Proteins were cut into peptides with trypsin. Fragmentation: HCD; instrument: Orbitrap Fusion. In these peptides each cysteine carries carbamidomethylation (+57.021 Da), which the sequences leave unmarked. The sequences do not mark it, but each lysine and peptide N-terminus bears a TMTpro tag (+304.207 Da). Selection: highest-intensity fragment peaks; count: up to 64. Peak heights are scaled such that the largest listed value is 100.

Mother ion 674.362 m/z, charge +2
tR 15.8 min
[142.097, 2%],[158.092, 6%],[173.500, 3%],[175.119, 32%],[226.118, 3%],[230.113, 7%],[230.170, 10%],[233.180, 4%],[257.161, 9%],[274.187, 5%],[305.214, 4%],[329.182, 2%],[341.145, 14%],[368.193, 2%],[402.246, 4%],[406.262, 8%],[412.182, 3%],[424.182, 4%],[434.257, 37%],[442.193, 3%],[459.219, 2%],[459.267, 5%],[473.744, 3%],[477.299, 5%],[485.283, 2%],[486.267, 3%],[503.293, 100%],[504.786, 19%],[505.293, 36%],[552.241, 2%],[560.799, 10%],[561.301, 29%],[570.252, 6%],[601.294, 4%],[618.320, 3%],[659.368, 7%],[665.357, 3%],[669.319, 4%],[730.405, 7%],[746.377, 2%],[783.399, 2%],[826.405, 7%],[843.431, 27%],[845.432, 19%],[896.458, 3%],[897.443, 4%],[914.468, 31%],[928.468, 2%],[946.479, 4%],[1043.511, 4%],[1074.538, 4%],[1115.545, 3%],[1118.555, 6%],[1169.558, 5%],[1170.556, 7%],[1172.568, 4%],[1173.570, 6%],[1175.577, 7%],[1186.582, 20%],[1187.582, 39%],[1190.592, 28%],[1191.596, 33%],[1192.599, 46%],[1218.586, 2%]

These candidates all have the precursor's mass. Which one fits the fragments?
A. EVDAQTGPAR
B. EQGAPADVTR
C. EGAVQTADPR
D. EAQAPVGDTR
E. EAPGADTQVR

E. How many b and y ions does each candidate match? 3 for A, 4 for B, 3 for C, 5 for D and 15 for E.

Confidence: 99%
Marked peaks:
175.119 → y1 +R
274.187 → y2 +V
402.246 → y3 +Q
503.293 → y4 +T
618.320 → y5 +D
746.377 → y7 +GA
843.431 → y8 +P
914.468 → y9 +A
434.257 → b1 +E
505.293 → b2 +A
659.368 → b4 +PG
730.405 → b5 +A
845.432 → b6 +D
946.479 → b7 +T
1074.538 → b8 +Q
158.092 → y1-NH3
257.161 → y2-NH3
485.283 → y4-H2O
486.267 → y4-NH3
601.294 → y5-NH3
826.405 → y8-NH3
896.458 → y9-H2O
897.443 → y9-NH3
928.468 → b7-H2O
406.262 → a1
477.299 → a2
665.357 → precursor-H2O(2+)
226.118 → internal APG
230.113 → internal TQ
329.182 → internal TQV
341.145 → internal PGAD
442.193 → internal PGADT
570.252 → internal PGADTQ
305.214 → cleaved tag